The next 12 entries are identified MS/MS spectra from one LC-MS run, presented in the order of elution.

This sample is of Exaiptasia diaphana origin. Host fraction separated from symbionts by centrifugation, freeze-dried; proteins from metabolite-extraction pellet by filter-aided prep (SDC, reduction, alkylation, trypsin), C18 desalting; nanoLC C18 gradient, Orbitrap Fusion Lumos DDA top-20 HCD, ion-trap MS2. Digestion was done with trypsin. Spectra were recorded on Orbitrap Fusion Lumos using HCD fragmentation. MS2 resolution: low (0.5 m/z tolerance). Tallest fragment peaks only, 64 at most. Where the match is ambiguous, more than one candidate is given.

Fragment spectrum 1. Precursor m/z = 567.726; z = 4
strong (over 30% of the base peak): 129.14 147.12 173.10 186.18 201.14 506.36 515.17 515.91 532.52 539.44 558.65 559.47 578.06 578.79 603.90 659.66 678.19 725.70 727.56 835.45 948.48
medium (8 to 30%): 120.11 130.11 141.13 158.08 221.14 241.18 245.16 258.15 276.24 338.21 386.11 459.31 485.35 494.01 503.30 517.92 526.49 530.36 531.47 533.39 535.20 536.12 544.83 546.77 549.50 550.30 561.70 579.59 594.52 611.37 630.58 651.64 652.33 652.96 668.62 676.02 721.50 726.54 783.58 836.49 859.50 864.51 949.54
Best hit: AEEEDEDDEEEDADKKDEK - 99%
Chemical formula: C88H134N22O48; Calculated monoisotopic mass: 2266.8721 Da; Bonds covered: 10 of 18; Source protein: Calreticulin (A0A913X949)
Identified fragments:
* 129.14 = y1-H2O
* 147.12 = y1
* 173.10 = a2
* 201.14 = b2
* 258.15 = y2-H2O
* 276.24 = y2
* 459.31 = b4
* 539.44 = y9++
* 603.90 = y10++
* 668.62 = y11++
* 725.70 = y12++
* 783.58 = y13++
* 948.48 = y8
* 949.54 = y8 13C

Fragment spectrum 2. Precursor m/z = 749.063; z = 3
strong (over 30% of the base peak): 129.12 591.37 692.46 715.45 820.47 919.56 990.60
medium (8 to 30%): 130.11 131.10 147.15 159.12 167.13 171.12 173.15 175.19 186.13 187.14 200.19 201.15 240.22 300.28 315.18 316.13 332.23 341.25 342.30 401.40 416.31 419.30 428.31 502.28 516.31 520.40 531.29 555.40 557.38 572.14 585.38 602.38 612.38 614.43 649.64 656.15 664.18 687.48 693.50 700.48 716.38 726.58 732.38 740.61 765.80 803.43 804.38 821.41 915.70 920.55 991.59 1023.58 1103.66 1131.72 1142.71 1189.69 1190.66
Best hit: SAKEDAIKNGQIAVQTATSNAK - 99%
Chemical formula: C93H161N29O35; Calculated monoisotopic mass: 2244.1710 Da; Bonds covered: 15 of 21; Source protein: Band 7 domain-containing protein (A0A913Y6L4)
Identified fragments:
* 129.12 = y1-H2O
* 147.15 = y1
* 159.12 = b2
* 200.19 = y2-H2O
* 201.15 = y2-NH3
* 332.23 = y3
* 416.31 = b4
* 419.30 = y4
* 520.40 = y5
* 531.29 = b5
* 572.14 = b11++
* 591.37 = y6
* 602.38 = b6
* 664.18 = b13++
* 687.48 = a7
* 692.46 = y7
* 693.50 = y7 13C
* 715.45 = b7
* 716.38 = b7 13C
* 803.43 = y8-NH3
* 804.38 = y8-NH3 13C
* 820.47 = y8
* 821.41 = y8 13C
* 915.70 = y18++
* 919.56 = y9
* 920.55 = y9 13C
* 990.60 = y10
* 991.59 = y10 13C
* 1103.66 = y11
* 1142.71 = b11

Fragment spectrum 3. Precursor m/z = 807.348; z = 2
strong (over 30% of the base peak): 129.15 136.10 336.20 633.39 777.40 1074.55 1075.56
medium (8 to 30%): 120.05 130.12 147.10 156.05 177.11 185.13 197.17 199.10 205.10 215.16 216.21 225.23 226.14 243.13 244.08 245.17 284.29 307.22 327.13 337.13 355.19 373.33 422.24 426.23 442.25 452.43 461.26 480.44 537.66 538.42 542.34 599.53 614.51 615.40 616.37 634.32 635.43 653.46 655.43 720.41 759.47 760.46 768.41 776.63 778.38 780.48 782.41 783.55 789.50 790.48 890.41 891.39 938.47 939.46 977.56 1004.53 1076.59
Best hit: GFYGDPSIGSPNDC[Carbamidomethyl]K - 99%
Chemical formula: C69H100N18O25S; Calculated monoisotopic mass: 1612.6828 Da; Bonds covered: 10 of 14; Source protein: Laminin subunit alpha-1 (A0A913YU16)
Identified fragments:
* 120.05 = F immonium
* 129.15 = y1-H2O
* 136.10 = Y immonium
* 147.10 = y1
* 177.11 = a2
* 205.10 = b2
* 307.22 = y2
* 422.24 = y3
* 633.39 = y5
* 634.32 = y5 13C
* 720.41 = y6
* 777.40 = y7
* 778.38 = y7 13C
* 890.41 = y8
* 977.56 = y9
* 1074.55 = y10
* 1075.56 = y10 13C

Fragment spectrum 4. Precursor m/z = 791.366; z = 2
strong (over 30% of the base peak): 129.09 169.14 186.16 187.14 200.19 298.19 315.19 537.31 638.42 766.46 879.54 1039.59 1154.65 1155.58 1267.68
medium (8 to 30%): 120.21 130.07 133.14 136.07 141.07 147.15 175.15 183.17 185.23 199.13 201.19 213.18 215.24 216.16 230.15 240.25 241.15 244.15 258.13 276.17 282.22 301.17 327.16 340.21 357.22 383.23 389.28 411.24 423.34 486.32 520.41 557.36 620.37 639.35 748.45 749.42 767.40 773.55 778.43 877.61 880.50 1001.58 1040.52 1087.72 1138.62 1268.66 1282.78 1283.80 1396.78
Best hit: GQEIDC[Carbamidomethyl]LQTNFEK - 99%
Chemical formula: C66H104N18O25S; Calculated monoisotopic mass: 1580.7141 Da; Bonds covered: 11 of 12; Source protein: Golgi apparatus protein 1 (A0A913YS66)
Identified fragments:
* 120.21 = F immonium
* 129.09 = y1-H2O
* 147.15 = y1
* 169.14 = b2-NH3
* 186.16 = b2
* 258.13 = y2-H2O
* 276.17 = y2
* 298.19 = b3-NH3
* 315.19 = b3
* 411.24 = b4-NH3
* 423.34 = y3
* 520.41 = y8++ or y4-NH3
* 537.31 = y4
* 620.37 = y5-H2O
* 638.42 = y5
* 639.35 = y5 13C
* 748.45 = y6-H2O
* 749.42 = y6-NH3
* 766.46 = y6
* 767.40 = y6 13C
* 879.54 = y7
* 880.50 = y7 13C
* 1039.59 = y8
* 1040.52 = y8 13C
* 1154.65 = y9
* 1155.58 = y9 13C
* 1267.68 = y10
* 1268.66 = y10 13C
* 1396.78 = y11

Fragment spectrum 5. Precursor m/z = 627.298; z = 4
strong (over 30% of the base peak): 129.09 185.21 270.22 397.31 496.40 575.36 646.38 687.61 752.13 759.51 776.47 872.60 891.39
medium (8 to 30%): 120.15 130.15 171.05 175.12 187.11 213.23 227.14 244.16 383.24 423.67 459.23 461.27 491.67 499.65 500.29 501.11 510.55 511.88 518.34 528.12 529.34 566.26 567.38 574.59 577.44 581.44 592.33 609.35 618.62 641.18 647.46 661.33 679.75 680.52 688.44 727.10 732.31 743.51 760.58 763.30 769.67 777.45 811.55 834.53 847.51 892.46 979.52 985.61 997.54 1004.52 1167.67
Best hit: RKLDGQISTMQDELDDAENEAK - 99%
Chemical formula: C101H168N30O42S; Calculated monoisotopic mass: 2505.1653 Da; Bonds covered: 9 of 21
Identified fragments:
* 129.09 = a1 or y1-H2O
* 461.27 = y4
* 500.29 = b9++
* 661.33 = y6
* 687.61 = b12++
* 752.13 = b13++
* 776.47 = y7
* 777.45 = y7 13C
* 811.55 = b7
* 891.39 = y8
* 892.46 = y8 13C
* 997.54 = y18++
* 1004.52 = y9

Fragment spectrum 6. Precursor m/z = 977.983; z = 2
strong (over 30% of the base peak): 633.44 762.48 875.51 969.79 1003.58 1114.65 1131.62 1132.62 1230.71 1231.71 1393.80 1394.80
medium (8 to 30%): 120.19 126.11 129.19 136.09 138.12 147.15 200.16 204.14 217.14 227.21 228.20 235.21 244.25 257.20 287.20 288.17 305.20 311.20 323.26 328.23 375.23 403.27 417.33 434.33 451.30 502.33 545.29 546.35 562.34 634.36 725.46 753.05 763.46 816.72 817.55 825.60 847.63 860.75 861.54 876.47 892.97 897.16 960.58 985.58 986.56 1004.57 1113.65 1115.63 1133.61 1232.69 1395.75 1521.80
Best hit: FSAQQYVQQLESERGGK - 99%
Chemical formula: C84H131N25O29; Calculated monoisotopic mass: 1953.9545 Da; Bonds covered: 14 of 16
Identified fragments:
* 129.19 = y1-H2O
* 136.09 = Y immonium
* 147.15 = y1
* 204.14 = y2
* 217.14 = b2-H2O
* 235.21 = b2
* 244.25 = y3-NH3
* 288.17 = b3-H2O
* 417.33 = y4
* 434.33 = b4
* 502.33 = y9++
* 545.29 = b5-NH3
* 546.35 = y5
* 562.34 = b5
* 633.44 = y6
* 634.36 = y6 13C
* 725.46 = b6
* 762.48 = y7
* 763.46 = y7 13C
* 825.60 = y14++
* 875.51 = y8
* 876.47 = y8 13C
* 985.58 = y9-H2O
* 986.56 = y9-NH3
* 1003.58 = y9
* 1004.57 = y9 13C
* 1113.65 = y10-H2O
* 1114.65 = y10-NH3
* 1115.63 = y10-NH3 13C
* 1131.62 = y10
* 1132.62 = y10 13C
* 1230.71 = y11
* 1231.71 = y11 13C
* 1393.80 = y12
* 1394.80 = y12 13C
* 1521.80 = y13

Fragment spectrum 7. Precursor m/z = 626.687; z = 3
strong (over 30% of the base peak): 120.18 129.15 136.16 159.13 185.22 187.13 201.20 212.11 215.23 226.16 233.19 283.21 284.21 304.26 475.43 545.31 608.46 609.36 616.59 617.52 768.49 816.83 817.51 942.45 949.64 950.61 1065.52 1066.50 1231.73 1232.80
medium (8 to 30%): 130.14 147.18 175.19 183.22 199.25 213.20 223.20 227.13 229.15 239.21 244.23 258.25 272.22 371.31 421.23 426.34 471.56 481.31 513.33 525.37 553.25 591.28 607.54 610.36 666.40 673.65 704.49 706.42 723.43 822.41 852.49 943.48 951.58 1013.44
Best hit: YSAVLIPNAPGALHDLVK - 90%
Chemical formula: C87H140N22O24; Calculated monoisotopic mass: 1877.0411 Da; Bonds covered: 6 of 17; Source protein: Glutamine amidotransferase-like class 1 domain-containing protein 1 (A0A913X671)
Identified fragments:
* 129.15 = y1-H2O
* 136.16 = Y immonium
* 147.18 = y1
* 223.20 = a2
* 229.15 = y2-NH3
* 421.23 = b4
* 475.43 = y9++
* 607.54 = y12-H2O++
* 616.59 = y12++
* 706.42 = y6-H2O
* 816.83 = b16++
* 852.49 = y8
* 949.64 = y9
* 950.61 = y9 13C
* 1231.73 = y12
* 1232.80 = y12 13C

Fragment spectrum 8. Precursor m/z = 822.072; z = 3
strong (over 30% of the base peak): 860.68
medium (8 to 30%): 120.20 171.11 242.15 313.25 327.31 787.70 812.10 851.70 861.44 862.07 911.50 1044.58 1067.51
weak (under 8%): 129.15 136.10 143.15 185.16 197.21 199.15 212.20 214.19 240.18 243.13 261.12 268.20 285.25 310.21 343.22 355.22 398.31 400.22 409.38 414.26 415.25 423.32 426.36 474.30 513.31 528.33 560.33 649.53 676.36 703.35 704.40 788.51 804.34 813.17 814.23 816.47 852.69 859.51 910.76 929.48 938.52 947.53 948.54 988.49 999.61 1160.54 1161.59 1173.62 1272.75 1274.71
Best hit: VAAALFATPPSSSFEEALDHFEK - 99%
Chemical formula: C113H166N26O36; Calculated monoisotopic mass: 2463.1958 Da; Bonds covered: 11 of 22; Source protein: Regulator of microtubule dynamics protein 1 (A0A913XD98)
Identified fragments:
* 120.20 = F immonium
* 129.15 = y1-H2O
* 143.15 = a2
* 171.11 = b2
* 214.19 = a3
* 242.15 = b3
* 313.25 = b4
* 423.32 = y3
* 426.36 = b5
* 560.33 = y4
* 676.36 = y11++
* 812.10 = y14++
* 851.70 = y15-H2O++
* 859.51 = y7
* 860.68 = y15++
* 988.49 = y8
* 1067.51 = y19-H2O++

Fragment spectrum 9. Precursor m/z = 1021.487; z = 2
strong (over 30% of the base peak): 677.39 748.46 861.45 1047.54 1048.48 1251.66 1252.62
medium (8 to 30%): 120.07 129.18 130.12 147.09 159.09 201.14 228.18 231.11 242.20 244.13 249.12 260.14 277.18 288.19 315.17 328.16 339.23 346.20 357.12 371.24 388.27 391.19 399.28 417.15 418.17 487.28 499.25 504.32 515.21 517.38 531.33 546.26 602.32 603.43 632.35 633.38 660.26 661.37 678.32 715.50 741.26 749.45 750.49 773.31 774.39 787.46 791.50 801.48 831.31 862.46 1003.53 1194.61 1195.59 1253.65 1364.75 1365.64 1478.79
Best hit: EFSAENLGFWLAC[Carbamidomethyl]EQLK - 99%
Chemical formula: C93H136N22O28S; Calculated monoisotopic mass: 2040.9615 Da; Bonds covered: 13 of 16
Identified fragments:
* 120.07 = F immonium
* 129.18 = y1-H2O
* 130.12 = y1-NH3
* 147.09 = y1
* 159.09 = W immonium
* 242.20 = y2-H2O
* 249.12 = a2
* 260.14 = y2
* 277.18 = b2
* 346.20 = b3-H2O
* 371.24 = y3-NH3
* 388.27 = y3
* 417.15 = b4-H2O
* 517.38 = y4
* 546.26 = b5-H2O
* 660.26 = b6-H2O
* 661.37 = b6-NH3
* 677.39 = y5
* 678.32 = b6
* 748.46 = y6
* 749.45 = y6 13C
* 773.31 = b7-H2O
* 791.50 = b7
* 861.45 = y7
* 862.46 = y7 13C
* 1047.54 = y8
* 1048.48 = y8 13C
* 1194.61 = y9
* 1195.59 = y9 13C
* 1251.66 = y10
* 1252.62 = y10 13C
* 1364.75 = y11
* 1478.79 = y12

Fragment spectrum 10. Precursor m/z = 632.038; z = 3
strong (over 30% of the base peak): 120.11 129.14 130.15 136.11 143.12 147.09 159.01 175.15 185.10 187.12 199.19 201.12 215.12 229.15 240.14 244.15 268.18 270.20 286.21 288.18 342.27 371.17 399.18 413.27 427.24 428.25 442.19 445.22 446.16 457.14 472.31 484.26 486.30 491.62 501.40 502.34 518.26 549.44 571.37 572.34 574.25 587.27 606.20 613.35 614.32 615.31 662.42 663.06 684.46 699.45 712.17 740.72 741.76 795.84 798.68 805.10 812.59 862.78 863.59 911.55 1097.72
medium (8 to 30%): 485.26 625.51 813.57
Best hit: EGVEGVILDAVLKPLVSR - 99%
Chemical formula: C85H148N22O26; Calculated monoisotopic mass: 1893.0935 Da; Bonds covered: 11 of 17; Source protein: Protein unc-80 homolog (A0A913XTK3)
Identified fragments:
* 175.15 = y1
* 187.12 = b2
* 286.21 = b3
* 472.31 = b5
* 549.44 = y10++
* 571.37 = y5
* 572.34 = y5 13C
* 606.20 = y11++
* 662.42 = y12++ or b13++
* 684.46 = b7
* 699.45 = y6
* 712.17 = y13++
* 740.72 = y14++
* 805.10 = y15++
* 812.59 = y7
* 813.57 = y7 13C
* 911.55 = y8
* 1097.72 = y10

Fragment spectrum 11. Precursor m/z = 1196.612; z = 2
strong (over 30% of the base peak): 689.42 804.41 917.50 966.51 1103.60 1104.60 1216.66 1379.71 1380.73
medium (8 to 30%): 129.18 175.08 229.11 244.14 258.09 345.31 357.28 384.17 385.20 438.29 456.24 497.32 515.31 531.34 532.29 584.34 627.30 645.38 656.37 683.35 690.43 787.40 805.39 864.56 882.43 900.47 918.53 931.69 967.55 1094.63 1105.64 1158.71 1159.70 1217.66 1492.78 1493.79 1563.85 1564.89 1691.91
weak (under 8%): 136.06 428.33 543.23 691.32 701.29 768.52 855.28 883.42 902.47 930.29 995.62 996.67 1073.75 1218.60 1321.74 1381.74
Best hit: LDQGTSVQALYIWIDGTGEGIR - 99%
Chemical formula: C106H166N28O35; Calculated monoisotopic mass: 2391.2070 Da; Bonds covered: 15 of 21
Identified fragments:
* 136.06 = Y immonium
* 175.08 = y1
* 229.11 = b2
* 345.31 = y3
* 357.28 = b3
* 456.24 = y4-H2O
* 497.32 = b5-H2O
* 515.31 = b5
* 531.34 = y5
* 584.34 = b6-H2O
* 683.35 = b7-H2O
* 689.42 = y7
* 701.29 = b7
* 787.40 = y8-NH3
* 804.41 = y8
* 805.39 = y8 13C
* 882.43 = b9-H2O
* 900.47 = b9
* 917.50 = y9
* 918.53 = y9 13C
* 995.62 = b10-H2O
* 1073.75 = y20-H2O++
* 1103.60 = y10
* 1104.60 = y10 13C
* 1158.71 = b11-H2O
* 1216.66 = y11
* 1217.66 = y11 13C
* 1379.71 = y12
* 1380.73 = y12 13C
* 1492.78 = y13
* 1493.79 = y13 13C
* 1563.85 = y14
* 1564.89 = y14 13C
* 1691.91 = y15

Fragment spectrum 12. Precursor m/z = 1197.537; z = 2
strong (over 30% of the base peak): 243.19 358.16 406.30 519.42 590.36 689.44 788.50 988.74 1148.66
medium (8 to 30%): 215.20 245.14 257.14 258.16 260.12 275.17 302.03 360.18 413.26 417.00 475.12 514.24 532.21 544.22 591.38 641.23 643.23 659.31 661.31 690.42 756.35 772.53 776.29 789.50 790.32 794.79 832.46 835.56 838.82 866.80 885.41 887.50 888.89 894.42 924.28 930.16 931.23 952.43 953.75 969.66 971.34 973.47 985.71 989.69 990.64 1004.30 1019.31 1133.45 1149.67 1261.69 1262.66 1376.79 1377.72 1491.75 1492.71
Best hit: LEDADDDEDDLC[Carbamidomethyl]TVVVALMQK - 99%
Chemical formula: C98H160N24O41S2; Calculated monoisotopic mass: 2393.0614 Da; Bonds covered: 16 of 20
Identified fragments:
* 215.20 = a2
* 243.19 = b2
* 257.14 = y2-H2O
* 258.16 = y2-NH3
* 275.17 = y2
* 358.16 = b3
* 406.30 = y3
* 519.42 = y4
* 544.22 = b5
* 590.36 = y5
* 591.38 = y5 13C
* 641.23 = b6-H2O
* 659.31 = b6
* 689.44 = y6
* 690.42 = y6 13C
* 756.35 = b7-H2O
* 788.50 = y7
* 789.50 = y7 13C
* 885.41 = b8-H2O
* 887.50 = y8
* 988.74 = y9
* 989.69 = y9 13C
* 1133.45 = b10
* 1148.66 = y10
* 1149.67 = y10 13C
* 1261.69 = y11
* 1262.66 = y11 13C
* 1376.79 = y12
* 1377.72 = y12 13C
* 1491.75 = y13